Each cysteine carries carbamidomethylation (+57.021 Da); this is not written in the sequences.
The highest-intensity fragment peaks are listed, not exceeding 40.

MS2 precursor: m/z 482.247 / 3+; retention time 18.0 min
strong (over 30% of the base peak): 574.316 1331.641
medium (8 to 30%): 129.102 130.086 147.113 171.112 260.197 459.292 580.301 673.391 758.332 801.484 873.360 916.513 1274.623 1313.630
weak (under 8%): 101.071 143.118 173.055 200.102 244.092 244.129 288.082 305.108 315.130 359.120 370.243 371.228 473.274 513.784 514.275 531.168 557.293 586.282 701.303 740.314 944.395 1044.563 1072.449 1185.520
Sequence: LGDDQDKVN(deam)AQLK
Certainty: firm, 98%
Competing matches: n/a
Source protein: Glycolipid transfer protein domain-containing protein (SMACR_01205, A0A8S8ZVZ2) | Residues: 170-182 | Organism: Sordaria macrospora | Observed mass: 1443.719 Da
Marked peaks:
immonium Q	101.071
y1-18	129.102
y1-17	130.086
a2	143.118
y1	147.113
b2	171.112
internal-GD	173.055
internal-AQ	200.102
internal-DQ	244.092
internal-DK	244.129
y2	260.197
internal-GDD	288.082
internal-N(deam)AQ	315.130
internal-DDQ	359.120
y3-18	370.243
y3-17	371.228
y4	459.292
y9-18(2+)	513.784
y9-17(2+)	514.275
y5-17	557.293
y5	574.316
y10(2+)	580.301
y6	673.391
y7	801.484
y8	916.513
y9	1044.563
y11	1274.623
y12-18	1313.630
y12	1331.641

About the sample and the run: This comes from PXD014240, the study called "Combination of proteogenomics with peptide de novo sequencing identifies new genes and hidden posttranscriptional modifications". Species: Sordaria macrospora. The sample: strain: R19027 (wild type); genotype: wild type; genome: PRJNA391581; material: mycelium; time: 7 days; medium: BMM liquid medium; method: trypsin digestion, pH 8. The digest was prepared with trypsin.